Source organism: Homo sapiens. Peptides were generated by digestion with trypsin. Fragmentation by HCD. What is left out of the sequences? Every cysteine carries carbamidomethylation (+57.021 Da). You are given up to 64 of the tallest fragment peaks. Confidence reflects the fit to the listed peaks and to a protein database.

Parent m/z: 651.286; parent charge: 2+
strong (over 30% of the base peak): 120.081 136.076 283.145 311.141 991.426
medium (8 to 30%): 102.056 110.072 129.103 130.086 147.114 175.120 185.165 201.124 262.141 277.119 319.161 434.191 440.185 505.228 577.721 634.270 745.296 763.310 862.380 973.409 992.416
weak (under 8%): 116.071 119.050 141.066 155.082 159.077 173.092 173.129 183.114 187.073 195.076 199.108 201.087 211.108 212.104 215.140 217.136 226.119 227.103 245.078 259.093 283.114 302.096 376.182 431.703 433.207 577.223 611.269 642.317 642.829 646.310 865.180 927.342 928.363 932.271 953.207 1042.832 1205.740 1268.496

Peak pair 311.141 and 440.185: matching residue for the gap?
For a gap of 129.044, the match is glutamate (E), with residue mass 129.043.

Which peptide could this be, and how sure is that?
* YFEVEEADGN(deam)K - 99%

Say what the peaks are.
y1 +K: 147.114
y2 +N(deam): 262.141
y3 +G: 319.161
y4 +D: 434.191
y5 +A: 505.228
y6 +E: 634.270
y7 +E: 763.310
y8 +V: 862.380
y9 +E: 991.426
b2 +YF: 311.141
b3 +E: 440.185
y1-H2O: 129.103
y1-NH3: 130.086
y9-H2O: 973.409
a2: 283.145
internal-AD-CO: 159.077
internal-EA-CO: 173.092
internal-AD: 187.073
internal-EA: 201.087
internal-EE: 259.093
internal-FE: 277.119
E immonium: 102.056
F immonium: 120.081
Y immonium: 136.076

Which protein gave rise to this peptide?
Oxygen-dependent coproporphyrinogen-III oxidase, mitochondrial (CPOX, P36551), residues 263 to 273.

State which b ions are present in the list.
b2 and b3.

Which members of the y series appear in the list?
y1, y2, y3, y4, y5, y6, y7, y8 and y9.